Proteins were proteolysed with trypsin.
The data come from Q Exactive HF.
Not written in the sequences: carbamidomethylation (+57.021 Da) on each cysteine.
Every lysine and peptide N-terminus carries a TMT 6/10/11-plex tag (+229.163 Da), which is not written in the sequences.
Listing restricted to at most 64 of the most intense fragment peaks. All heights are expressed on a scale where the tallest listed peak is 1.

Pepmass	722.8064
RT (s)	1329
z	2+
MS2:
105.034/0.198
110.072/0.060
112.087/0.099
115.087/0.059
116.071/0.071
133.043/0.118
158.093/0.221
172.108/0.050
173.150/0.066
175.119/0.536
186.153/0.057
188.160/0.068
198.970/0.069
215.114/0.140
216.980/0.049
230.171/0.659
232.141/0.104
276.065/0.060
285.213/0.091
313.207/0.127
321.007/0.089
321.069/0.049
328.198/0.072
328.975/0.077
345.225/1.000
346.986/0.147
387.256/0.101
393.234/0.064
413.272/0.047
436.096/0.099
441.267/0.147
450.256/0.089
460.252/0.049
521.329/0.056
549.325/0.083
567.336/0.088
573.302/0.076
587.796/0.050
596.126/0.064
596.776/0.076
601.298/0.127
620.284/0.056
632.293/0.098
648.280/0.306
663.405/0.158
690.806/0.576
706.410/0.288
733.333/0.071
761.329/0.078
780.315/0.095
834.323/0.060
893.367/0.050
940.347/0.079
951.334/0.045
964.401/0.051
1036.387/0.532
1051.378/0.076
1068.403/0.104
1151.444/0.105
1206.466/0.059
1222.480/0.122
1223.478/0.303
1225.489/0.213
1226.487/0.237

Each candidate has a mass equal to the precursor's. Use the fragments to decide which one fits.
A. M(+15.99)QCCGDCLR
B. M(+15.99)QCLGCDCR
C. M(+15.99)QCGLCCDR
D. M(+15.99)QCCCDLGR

Candidate D, M(+15.99)QCCCDLGR. For the b and y ions, the match counts are 5 for A, 4 for B, 4 for C and 8 for D.

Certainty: 99%
Interpreted peaks: 345.225 (y3); 230.171 (tag ion); 690.806 (precursor-CH4SO++); 175.119 (y1); 1036.387 (b6-CH4SO); 158.093 (y1-NH3); 441.267 (b2-CH4SO); 215.114 (y2-NH3); 601.298 (b3-CH4SO); 133.043 (imm(C(cam))); 1068.403 (y8); 232.141 (y2); 436.096 (internal CCD); 112.087 (imm(R-NH3)); 780.315 (y6); 940.347 (y7); 761.329 (b4-CH4SO); 1051.378 (y8-NH3); 328.198 (y3-NH3); 596.126 (internal CCCD); 620.284 (y5); 460.252 (y4)